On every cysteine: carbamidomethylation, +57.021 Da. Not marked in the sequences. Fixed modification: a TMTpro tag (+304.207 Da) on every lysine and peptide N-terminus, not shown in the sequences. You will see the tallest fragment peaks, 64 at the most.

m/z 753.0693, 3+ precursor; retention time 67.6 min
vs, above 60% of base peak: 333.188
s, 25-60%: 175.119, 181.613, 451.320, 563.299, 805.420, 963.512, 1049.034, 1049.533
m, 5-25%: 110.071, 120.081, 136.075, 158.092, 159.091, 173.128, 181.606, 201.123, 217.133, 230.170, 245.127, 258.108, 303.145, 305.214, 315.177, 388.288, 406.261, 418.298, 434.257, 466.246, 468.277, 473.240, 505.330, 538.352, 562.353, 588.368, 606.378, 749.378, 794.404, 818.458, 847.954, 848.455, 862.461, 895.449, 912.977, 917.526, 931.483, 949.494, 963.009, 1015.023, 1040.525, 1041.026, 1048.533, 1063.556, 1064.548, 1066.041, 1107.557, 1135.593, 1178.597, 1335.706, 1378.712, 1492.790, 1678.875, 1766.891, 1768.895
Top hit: EEWISLAYRPFLDASR
Match confidence: 0.99
Modifications: only the fixed ones | Chemical formula: C98[13C]7H158N24[15N]2O29 | Monoisotopic mass: 2256.1864 Da | Bonds covered: 8 of 15 | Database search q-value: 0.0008 | From protein: Alpha-1,2-mannosyltransferase ALG9 (ALG9, Q9H6U8)
Fragment annotation: {"imm. F": 120.081, "imm. Y": 136.075, "y1-17": 158.092, "imm. W": 159.091, "IS-28 internal": 173.128, "y1": 175.119, "IS internal": 201.123, "y2-17": 245.127, "intact tag": 305.214, "y3-18": 315.177, "y3": 333.188, "a1": 406.261, "b1": 434.257, "PFLD internal": 473.240, "b2": 563.299, "b3": 749.378, "y7": 805.420, "y14^2": 847.954, "y14^2 13C": 848.455, "b4": 862.461, "b5-18": 931.483, "b5": 949.494, "b13^2": 963.009, "b13^2 13C": 963.512, "y9-17": 1107.557, "y10-17": 1178.597, "y12-17": 1378.712, "b11-18": 1678.875}

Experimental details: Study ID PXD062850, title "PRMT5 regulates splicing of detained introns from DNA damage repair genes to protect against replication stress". Derived from Homo sapiens. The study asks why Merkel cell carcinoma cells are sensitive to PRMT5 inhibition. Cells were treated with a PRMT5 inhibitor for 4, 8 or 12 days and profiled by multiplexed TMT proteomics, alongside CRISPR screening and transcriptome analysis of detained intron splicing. Experimental condition: material: Merkel cell carcinoma cells. Digestion of the proteins employed trypsin. Spectra were acquired by HCD fragmentation; the instrument was Orbitrap Eclipse.